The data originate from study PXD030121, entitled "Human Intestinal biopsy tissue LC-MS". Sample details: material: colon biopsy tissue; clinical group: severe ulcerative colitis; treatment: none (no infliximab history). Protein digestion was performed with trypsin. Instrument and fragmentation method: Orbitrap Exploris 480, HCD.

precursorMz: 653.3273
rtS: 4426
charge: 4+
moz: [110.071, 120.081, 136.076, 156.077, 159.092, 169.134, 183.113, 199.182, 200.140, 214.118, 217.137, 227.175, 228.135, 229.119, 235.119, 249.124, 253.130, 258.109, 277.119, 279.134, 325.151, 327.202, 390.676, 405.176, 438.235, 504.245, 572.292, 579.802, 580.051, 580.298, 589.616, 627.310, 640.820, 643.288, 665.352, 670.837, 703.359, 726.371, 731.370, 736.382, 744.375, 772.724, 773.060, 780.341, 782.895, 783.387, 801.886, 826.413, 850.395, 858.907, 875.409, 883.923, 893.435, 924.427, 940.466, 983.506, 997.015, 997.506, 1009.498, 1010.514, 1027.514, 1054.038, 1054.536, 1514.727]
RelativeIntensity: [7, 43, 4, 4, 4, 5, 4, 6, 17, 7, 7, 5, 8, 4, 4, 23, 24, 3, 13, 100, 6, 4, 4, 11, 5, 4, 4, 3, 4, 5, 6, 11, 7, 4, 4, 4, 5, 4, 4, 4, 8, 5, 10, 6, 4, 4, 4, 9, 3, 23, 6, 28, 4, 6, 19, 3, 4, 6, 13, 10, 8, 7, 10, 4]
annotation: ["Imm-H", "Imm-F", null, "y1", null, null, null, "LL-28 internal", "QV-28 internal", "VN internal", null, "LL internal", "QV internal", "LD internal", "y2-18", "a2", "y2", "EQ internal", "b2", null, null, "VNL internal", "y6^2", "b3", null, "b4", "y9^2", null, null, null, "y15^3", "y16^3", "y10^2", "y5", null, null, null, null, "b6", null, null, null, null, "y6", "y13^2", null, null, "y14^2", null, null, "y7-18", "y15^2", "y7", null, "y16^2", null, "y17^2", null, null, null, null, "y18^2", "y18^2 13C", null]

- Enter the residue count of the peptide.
  Residues: 22.

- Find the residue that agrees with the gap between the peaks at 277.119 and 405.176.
  The residue matching the gap of 128.057 is glutamine (Q), residue mass 128.059.

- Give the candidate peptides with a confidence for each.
  1) FEQVNLLDSNAVHHIIHDFQPH - very high

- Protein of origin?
  Methionine adenosyltransferase 2 subunit beta (MAT2B, Q9NZL9), residues 67 to 88.